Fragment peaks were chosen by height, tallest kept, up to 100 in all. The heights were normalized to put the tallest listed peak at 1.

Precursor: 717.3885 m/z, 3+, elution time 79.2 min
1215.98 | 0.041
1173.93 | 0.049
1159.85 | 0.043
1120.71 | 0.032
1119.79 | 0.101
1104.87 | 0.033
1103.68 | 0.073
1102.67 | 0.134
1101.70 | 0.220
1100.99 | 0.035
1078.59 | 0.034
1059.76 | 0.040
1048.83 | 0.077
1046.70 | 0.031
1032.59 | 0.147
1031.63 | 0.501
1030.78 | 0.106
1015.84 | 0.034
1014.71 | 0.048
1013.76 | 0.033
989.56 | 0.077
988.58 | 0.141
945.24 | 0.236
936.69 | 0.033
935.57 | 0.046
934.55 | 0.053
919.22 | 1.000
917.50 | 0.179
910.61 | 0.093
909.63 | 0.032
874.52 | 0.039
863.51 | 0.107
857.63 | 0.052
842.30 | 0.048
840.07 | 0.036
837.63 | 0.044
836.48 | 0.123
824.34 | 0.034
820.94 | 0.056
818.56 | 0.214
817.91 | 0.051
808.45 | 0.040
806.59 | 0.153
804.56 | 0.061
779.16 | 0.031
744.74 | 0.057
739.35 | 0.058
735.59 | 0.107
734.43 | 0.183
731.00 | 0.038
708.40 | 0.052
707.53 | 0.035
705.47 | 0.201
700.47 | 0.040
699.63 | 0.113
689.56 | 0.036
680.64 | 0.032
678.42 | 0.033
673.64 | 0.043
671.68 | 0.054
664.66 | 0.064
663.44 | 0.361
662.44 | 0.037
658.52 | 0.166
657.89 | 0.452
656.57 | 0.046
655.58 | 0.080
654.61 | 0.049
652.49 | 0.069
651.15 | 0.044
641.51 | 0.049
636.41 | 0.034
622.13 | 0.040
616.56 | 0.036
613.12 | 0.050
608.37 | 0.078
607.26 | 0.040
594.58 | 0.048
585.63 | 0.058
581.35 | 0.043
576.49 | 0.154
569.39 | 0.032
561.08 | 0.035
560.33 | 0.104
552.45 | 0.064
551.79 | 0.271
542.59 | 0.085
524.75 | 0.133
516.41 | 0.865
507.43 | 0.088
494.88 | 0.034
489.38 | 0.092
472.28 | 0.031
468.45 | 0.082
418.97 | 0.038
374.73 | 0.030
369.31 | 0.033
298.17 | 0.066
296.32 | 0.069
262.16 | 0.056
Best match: LSIPVYYVLAPAEASSNLSR
Match confidence: 99%
Alternative assignments: none
Mods: none | Molecular formula: C98H156N24O30 | Monoisotopic mass: 2149.1419 Da | Precursor mass error: +0.8 ppm | Share of listed intensity explained: 58% | Bond coverage: 13 of 19 | Order not fixed by the main ion series: L1-I3, P4-Y7, N17-L18
Peak labels: y2 262.16 | y4 489.38 | y5 576.49 | y6 663.44 | y7 734.43 | y8 863.51 | y9 934.55 | y10 1031.63 | y10^2 516.41 | y12^2 608.37 | y13^2 657.89 | y17^2 919.22 | b7 836.48 | b9 1048.83 | b10 1119.79 | b10^2 560.33 | b18^2 945.24 | b19^2 988.58 | y9-NH3 917.50 | y10-H2O^2 507.43 | b3-H2O 296.32 | b7-H2O 818.56 | b9-H2O 1030.78 | b10-H2O 1101.70 | y7+i 735.59 | b7+i 837.63 | y10+i 1032.59 | b10+i 1120.71

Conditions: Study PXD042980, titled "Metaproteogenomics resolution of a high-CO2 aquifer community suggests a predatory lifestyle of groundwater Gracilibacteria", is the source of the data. Metaproteogenomics of a high-CO2 cold-water geyser groundwater community enriched in Gracilibacteria, sampled over a 12-day time series. Groundwater was sequentially filtered onto 0.2-µm and 0.1-µm filters; metaproteomes were measured for a time series of 0.2-µm filters, pooled size fractions and a bulk 0.1-µm filter to infer Gracilibacteria lifestyle from expressed proteins. Experimental condition: organism: groundwater microbial community; material: filtered groundwater biomass; setting: high-CO2 cold-water geyser groundwater; extract: SDS protein extract, in-gel tryptic digest. Digest: trypsin. Note that the data were acquired on LTQ Orbitrap Elite with CID fragmentation. The fragment scans are low resolution (about ±0.5 m/z).